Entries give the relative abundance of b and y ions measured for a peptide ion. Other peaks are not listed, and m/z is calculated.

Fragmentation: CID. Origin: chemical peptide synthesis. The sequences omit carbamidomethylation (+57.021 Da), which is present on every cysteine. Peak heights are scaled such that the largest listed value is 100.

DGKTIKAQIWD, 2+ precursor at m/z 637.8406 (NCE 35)
<peaks>
- 258.145 <2> = b5^2
- 301.151 <10> = b3
- 320.124 <29> = y2
- 322.192 <2> = b6^2
- 357.711 <3> = b7^2
- 380.703 <3> = y6^2
- 402.198 <14> = b4
- 433.208 <8> = y3
- 437.245 <3> = y7^2
- 478.282 <12> = b9^2
- 487.769 <8> = y8^2
- 515.282 <41> = b5
- 551.816 <25> = y9^2
- 561.267 <10> = y4
- 571.322 <100> = b10^2
- 580.327 <71> = y10^2
- 643.377 <3> = b6
- 714.414 <17> = b7
- 760.399 <29> = y6
- 842.473 <31> = b8
- 873.483 <22> = y7
- 955.557 <88> = b9
- 974.531 <49> = y8
</peaks>

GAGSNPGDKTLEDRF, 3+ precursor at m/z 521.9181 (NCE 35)
<peaks>
- 166.086 <2> = y1
- 273.119 <1> = b4
- 322.187 <5> = y2
- 340.174 <6> = y5^2
- 387.162 <2> = b5
- 437.214 <5> = y3
- 443.207 <6> = b10^2
- 454.745 <2> = y7^2
- 499.749 <21> = b11^2
- 512.259 <7> = y8^2
- 564.270 <4> = b12^2
- 566.257 <26> = y4
- 589.296 <38> = y10^2
- 646.318 <15> = y11^2
- 679.341 <6> = y5
- 689.833 <9> = y12^2
- 699.834 <5> = b14^2
- 718.344 <100> = y13^2
- 784.358 <3> = b9
- 885.406 <1> = b10
</peaks>

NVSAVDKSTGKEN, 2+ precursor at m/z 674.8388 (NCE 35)
<peaks>
- 214.119 <15> = b2
- 262.103 <3> = y2
- 301.151 <5> = b3
- 372.188 <4> = b4
- 390.198 <3> = y3
- 447.220 <11> = y4
- 471.256 <12> = b5
- 480.243 <1> = b10^2
- 489.249 <3> = y9^2
- 524.767 <12> = y10^2
- 548.267 <11> = y5
- 568.283 <100> = y11^2
- 586.283 <15> = b6
- 608.812 <97> = b12^2
- 617.817 <24> = y12^2
- 635.299 <30> = y6
- 714.378 <8> = b7
- 763.394 <41> = y7
- 801.410 <6> = b8
- 878.421 <34> = y8
- 902.458 <4> = b9
- 959.479 <6> = b10
- 977.490 <30> = y9
- 1048.527 <11> = y10
- 1087.574 <15> = b11
- 1135.559 <54> = y11
</peaks>

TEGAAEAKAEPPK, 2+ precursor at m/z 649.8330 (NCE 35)
<peaks>
- 231.098 <6> = b2
- 244.166 <9> = y2
- 288.119 <6> = b3
- 341.218 <76> = y3
- 359.156 <4> = b4
- 430.193 <3> = b5
- 470.261 <7> = y4
- 506.277 <5> = y10^2
- 528.254 <24> = b11^2
- 534.788 <55> = y11^2
- 541.298 <16> = y5
- 559.236 <4> = b6
- 576.780 <5> = b12^2
- 599.309 <9> = y12^2
- 630.273 <5> = b7
- 669.393 <11> = y6
- 740.430 <22> = y7
- 758.368 <5> = b8
- 829.405 <8> = b9
- 869.473 <19> = y8
- 940.510 <30> = y9
- 958.448 <100> = b10
- 1011.547 <4> = y10
- 1055.500 <9> = b11
- 1068.568 <20> = y11
- 1152.553 <1> = b12
</peaks>

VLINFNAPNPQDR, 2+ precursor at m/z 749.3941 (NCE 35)
<peaks>
- 290.146 <3> = y2
- 326.244 <2> = b3
- 440.287 <3> = b4
- 515.257 <31> = y4
- 529.754 <2> = y9^2
- 586.776 <3> = y10^2
- 587.355 <11> = b5
- 629.300 <4> = y5
- 643.318 <23> = y11^2
- 699.860 <2> = y12^2
- 701.398 <10> = b6
- 726.353 <100> = y6
- 772.435 <19> = b7
- 797.390 <35> = y7
- 911.433 <38> = y8
- 983.531 <12> = b9
- 1058.501 <15> = y9
- 1172.544 <18> = y10
- 1208.642 <2> = b11
- 1285.628 <4> = y11
- 1323.669 <3> = b12
</peaks>

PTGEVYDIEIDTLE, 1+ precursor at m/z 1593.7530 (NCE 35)
<peaks>
- 484.240 <7> = b5
- 647.304 <24> = b6
- 719.346 <1> = y6
- 762.330 <64> = b7
- 832.430 <7> = y7
- 875.415 <47> = b8
- 947.457 <1> = y8
- 1004.457 <68> = b9
- 1110.520 <4> = y9
- 1117.541 <80> = b10
- 1232.568 <100> = b11
- 1333.616 <60> = b12
- 1446.700 <97> = b13
</peaks>

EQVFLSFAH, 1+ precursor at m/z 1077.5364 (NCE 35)
<peaks>
- 374.182 <29> = y3
- 461.214 <76> = y4
- 504.245 <4> = b4
- 574.298 <50> = y5
- 617.329 <8> = b5
- 704.361 <18> = b6
- 721.367 <68> = y6
- 820.435 <42> = y7
- 851.430 <24> = b7
- 922.467 <100> = b8
- 948.494 <15> = y8
</peaks>

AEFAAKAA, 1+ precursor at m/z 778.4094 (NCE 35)
<peaks>
- 289.187 <6> = y3
- 348.155 <12> = b3
- 360.224 <4> = y4
- 419.193 <14> = b4
- 431.261 <3> = y5
- 490.230 <49> = b5
- 578.330 <12> = y6
- 618.325 <19> = b6
- 689.362 <100> = b7
- 707.372 <5> = y7
</peaks>

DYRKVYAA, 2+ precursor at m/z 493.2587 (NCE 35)
<peaks>
- 161.092 <1> = y2
- 279.098 <1> = b2
- 324.155 <3> = y3
- 413.216 <9> = b6^2
- 435.199 <24> = b3
- 435.745 <100> = y7^2
- 448.735 <17> = b7^2
- 551.319 <2> = y5
- 563.294 <2> = b4
- 662.362 <10> = b5
- 825.425 <5> = b6
</peaks>

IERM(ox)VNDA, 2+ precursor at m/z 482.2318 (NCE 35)
<peaks>
- 205.082 <9> = y2
- 243.134 <10> = b2
- 319.125 <7> = y3
- 323.173 <3> = b5^2
- 380.195 <10> = b6^2
- 399.235 <9> = b3
- 418.193 <2> = y4
- 437.708 <100> = b7^2
- 546.270 <4> = b4
- 565.229 <2> = y5
- 645.339 <27> = b5
- 721.330 <17> = y6
- 759.382 <22> = b6
- 850.372 <3> = y7
- 874.409 <1> = b7
</peaks>

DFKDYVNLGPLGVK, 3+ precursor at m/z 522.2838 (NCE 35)
<peaks>
- 257.173 <5> = y5^2
- 263.103 <6> = b2
- 285.684 <4> = y6^2
- 303.203 <4> = y3
- 342.226 <8> = y7^2
- 384.682 <14> = b6^2
- 391.198 <6> = b3
- 399.248 <27> = y8^2
- 416.287 <1> = y4
- 441.703 <30> = b7^2
- 448.782 <3> = y9^2
- 498.245 <43> = b8^2
- 506.225 <4> = b4
- 513.340 <58> = y5
- 570.361 <100> = y6
- 631.824 <2> = b11^2
- 651.874 <13> = y12^2
- 660.335 <3> = b12^2
- 669.288 <17> = b5
- 683.445 <23> = y7
- 709.869 <3> = b13^2
- 768.356 <24> = b6
- 797.488 <19> = y8
- 882.399 <23> = b7
- 896.556 <3> = y9
</peaks>

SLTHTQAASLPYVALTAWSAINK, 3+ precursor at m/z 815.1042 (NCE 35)
<peaks>
- 261.156 <15> = y2
- 359.698 <6> = y6^2
- 374.240 <16> = y3
- 405.709 <4> = b8^2
- 445.277 <43> = y4
- 449.225 <3> = b9^2
- 505.767 <3> = b10^2
- 532.309 <37> = y5
- 537.801 <2> = y10^2
- 540.278 <2> = b5
- 587.335 <2> = y11^2
- 635.825 <7> = b12^2
- 668.336 <6> = b6
- 685.359 <19> = b13^2
- 717.393 <23> = y13^2
- 718.388 <100> = y6
- 720.878 <28> = b14^2
- 739.373 <11> = b7
- 773.935 <13> = y14^2
- 777.420 <27> = b15^2
- 789.425 <51> = y7
- 827.944 <8> = b16^2
- 852.970 <1> = y16^2
- 863.462 <19> = b17^2
- 888.488 <3> = y17^2
- 890.473 <42> = y8
- 897.442 <19> = b9
- 952.517 <7> = y18^2
- 956.502 <33> = b18^2
- 1000.018 <57> = b19^2
- 1003.557 <15> = y9
- 1010.527 <17> = b10
- 1035.536 <27> = b20^2
- 1074.594 <20> = y10
- 1092.078 <58> = b21^2
- 1149.100 <22> = b22^2
- 1173.663 <4> = y11
- 1178.637 <1> = y22^2
- 1270.643 <8> = b12
- 1369.711 <5> = b13
- 1433.779 <6> = y13
- 1440.748 <67> = b14
</peaks>

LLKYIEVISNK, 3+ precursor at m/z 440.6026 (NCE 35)
<peaks>
- 147.113 <1> = y1
- 227.175 <13> = b2
- 231.140 <16> = y4^2
- 259.670 <1> = b4^2
- 261.156 <4> = y2
- 280.674 <28> = y5^2
- 316.213 <4> = b5^2
- 345.195 <3> = y6^2
- 348.188 <53> = y3
- 355.270 <4> = b3
- 380.734 <51> = b6^2
- 430.268 <29> = b7^2
- 461.272 <82> = y4
- 483.269 <2> = y8^2
- 486.810 <10> = b8^2
- 518.334 <2> = b4
- 530.326 <13> = b9^2
- 547.316 <100> = y9^2
- 560.340 <51> = y5
- 587.348 <1> = b10^2
- 603.858 <42> = y10^2
- 631.418 <11> = b5
- 689.383 <8> = y6
- 760.460 <35> = b6
- 859.529 <22> = b7
- 965.530 <1> = y8
</peaks>

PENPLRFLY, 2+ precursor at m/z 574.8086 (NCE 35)
<peaks>
- 182.081 <7> = y1
- 227.103 <24> = b2
- 295.165 <3> = y2
- 341.146 <37> = b3
- 354.195 <19> = b6^2
- 404.739 <3> = y6^2
- 427.730 <11> = b7^2
- 438.198 <1> = b4
- 442.234 <3> = y3
- 461.761 <4> = y7^2
- 484.272 <100> = b8^2
- 526.282 <3> = y8^2
- 551.282 <9> = b5
- 598.335 <8> = y4
- 707.383 <23> = b6
- 711.419 <2> = y5
- 808.472 <51> = y6
- 854.452 <9> = b7
- 922.515 <52> = y7
- 967.536 <21> = b8
- 1051.557 <5> = y8
</peaks>